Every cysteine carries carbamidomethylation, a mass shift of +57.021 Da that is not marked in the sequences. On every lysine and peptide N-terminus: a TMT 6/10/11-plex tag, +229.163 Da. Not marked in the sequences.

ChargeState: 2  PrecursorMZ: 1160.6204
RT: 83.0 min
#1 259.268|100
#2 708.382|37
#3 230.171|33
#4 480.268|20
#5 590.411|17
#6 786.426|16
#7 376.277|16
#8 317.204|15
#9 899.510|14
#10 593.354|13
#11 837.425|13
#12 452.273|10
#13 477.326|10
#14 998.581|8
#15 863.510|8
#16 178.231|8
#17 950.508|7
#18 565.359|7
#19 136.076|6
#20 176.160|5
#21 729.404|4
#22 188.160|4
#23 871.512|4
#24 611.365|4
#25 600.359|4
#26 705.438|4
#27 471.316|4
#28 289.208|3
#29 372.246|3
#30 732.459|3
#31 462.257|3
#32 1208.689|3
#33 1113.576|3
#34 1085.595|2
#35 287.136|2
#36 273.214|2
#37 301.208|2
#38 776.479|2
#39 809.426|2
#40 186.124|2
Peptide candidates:
* SYLDELYGTSVSADLTK, probability 99%
PTMs: only the fixed ones
Molecular formula: C98[13C]8H168N20[15N]2O35
Mass error: +0.5 ppm
Intensity explained: 54%
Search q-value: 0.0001
Protein match: Probable inactive metalloprotease YmfF (ymfF, O31764)
Position in protein: 67-83
Protein's organism: Bacillus subtilis
Observed mass: 2319.226 Da
Order taken from the database: G8-V11
Peak assignments: imm(Y) 136.08 | tag ion 230.17 | a1 289.21 | b1 317.20 | y1 376.28 | a2 452.27 | b2-H2O 462.26 | y2 477.33 | b2 480.27 | a3 565.36 | y3 590.41 | b3 593.35 | y4 705.44 | b4 708.38 | y5 776.48 | a5 809.43 | b5 837.43 | y6 863.51 | b6 950.51 | b7 1113.58

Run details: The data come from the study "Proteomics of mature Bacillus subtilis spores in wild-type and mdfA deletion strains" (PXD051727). Sample species: Bacillus subtilis PY79. Experimental condition: strain: PY79; material: mature spores; extract: high pH reversed-phase peptide fraction; fraction: 3. Proteolysis was carried out with trypsin. Acquisition was done on Orbitrap Fusion.